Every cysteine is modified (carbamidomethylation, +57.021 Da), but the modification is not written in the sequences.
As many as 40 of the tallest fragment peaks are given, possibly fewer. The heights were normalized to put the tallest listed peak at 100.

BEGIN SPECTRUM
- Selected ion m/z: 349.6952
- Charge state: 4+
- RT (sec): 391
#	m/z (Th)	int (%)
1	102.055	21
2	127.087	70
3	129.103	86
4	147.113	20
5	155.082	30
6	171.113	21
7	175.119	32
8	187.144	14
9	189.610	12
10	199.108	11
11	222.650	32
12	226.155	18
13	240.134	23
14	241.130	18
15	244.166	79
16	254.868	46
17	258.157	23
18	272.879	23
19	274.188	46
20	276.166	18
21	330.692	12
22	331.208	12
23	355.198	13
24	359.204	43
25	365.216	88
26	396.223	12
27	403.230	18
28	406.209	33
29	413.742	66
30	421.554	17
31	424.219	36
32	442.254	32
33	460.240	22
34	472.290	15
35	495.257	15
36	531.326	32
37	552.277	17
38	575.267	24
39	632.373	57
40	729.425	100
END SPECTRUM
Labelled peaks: a1 at 102.055, int(GP-28) at 127.087, int(GP) at 155.082, int(PT-28) at 171.113, y1 at 175.119, int(PT) at 199.108, int(KP) at 226.155, b2-18 at 240.134, y2 at 274.188, y7^3 at 276.166, b3 at 355.198, y6^2 at 365.216, y3 at 403.230, y7^2 at 413.742, b4-18 at 424.219, y8^2 at 442.254, b5-18 at 495.257, y4 at 531.326, b6-18 at 552.277, y5 at 632.373, y6 at 729.425
Assignment: EKPSAGPPTKEVR 99%
Modified residues: none
Elemental formula: C60H102N18O20
Calculated monoisotopic mass: 1394.7518 Da
Precursor error: -0.1 ppm
Intensity explained: 58%
Cleavages seen: 9 of 12
From protein: Stabilizer of axonemal microtubules 4 (SAXO4, Q7Z5V6)
Residues: 117-129
Precursor neutral mass: 1394.752 Da
Order taken from the database: E1-P3, S4-A5

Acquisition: Organism: Homo sapiens. Experimental condition: material: ejaculated spermatozoa. Digested with trypsin. MS/MS fragmentation: HCD.